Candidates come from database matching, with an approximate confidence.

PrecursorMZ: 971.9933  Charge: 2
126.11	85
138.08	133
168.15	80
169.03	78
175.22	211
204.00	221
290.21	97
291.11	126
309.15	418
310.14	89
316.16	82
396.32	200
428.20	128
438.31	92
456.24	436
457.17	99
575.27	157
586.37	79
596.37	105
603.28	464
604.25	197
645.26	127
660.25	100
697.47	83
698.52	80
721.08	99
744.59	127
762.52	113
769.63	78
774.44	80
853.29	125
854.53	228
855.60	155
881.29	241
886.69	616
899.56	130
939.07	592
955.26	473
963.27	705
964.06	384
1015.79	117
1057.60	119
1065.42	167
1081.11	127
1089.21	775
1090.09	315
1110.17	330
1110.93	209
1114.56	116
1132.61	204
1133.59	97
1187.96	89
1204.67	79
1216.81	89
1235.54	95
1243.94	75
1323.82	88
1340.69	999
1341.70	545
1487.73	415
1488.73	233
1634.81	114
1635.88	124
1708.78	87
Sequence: NGHFFPEQVLNKIEDR, 99%
PTMs: none
Chemical formula: C87H131N25O26
Calculated monoisotopic mass: 1941.9697 Da
Backbone bonds with an ion: 9 of 15
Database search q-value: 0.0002
Protein match: Phosphoinositide 3-kinase regulatory subunit 4 (Pik3r4, Q8VD65)
Location: 269-284
Organism: Mus musculus
Order not fixed by the main ion series: N1-G2, P6-E7, Q8-L10, K12-E14
Peak annotations:
y11+: 1340.69
precursor-H2O++: 963.27
y14++: 886.69
y11+ iso1: 1341.70
b5+: 603.28
b4+: 456.24
b3+: 309.15
y12+: 1487.73
y12+ iso1: 1488.73
y1+: 175.22
b5+ iso1: 604.25
a5+: 575.27
a4+: 428.20
y12++: 744.59
b3-H2O+: 291.11
y9+: 1114.56
y13+: 1634.81
y5+: 660.25
b4+ iso1: 457.17
y2+: 290.21
b4-H2O+: 438.31
y6+: 774.44
b5-NH3+: 586.37

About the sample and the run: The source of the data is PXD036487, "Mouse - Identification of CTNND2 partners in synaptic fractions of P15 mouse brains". Organism of origin: Mus musculus. Brain subcellular fractionation gave CHAPS-solubilised synaptic membranes; co-IP used anti-CTNND2 or IgG cross-linked to protein G magnetic beads; on-bead trypsin/LysC digestion; C18 StageTip desalting; LC-MS/MS on an Orbitrap Fusion. Sample conditions: strain: Swiss; material: brain synaptic membrane fraction; time: postnatal day 15. Digestion protease: trypsin. Setup: Orbitrap Fusion, HCD. Fragment m/z values are accurate only to about 0.5.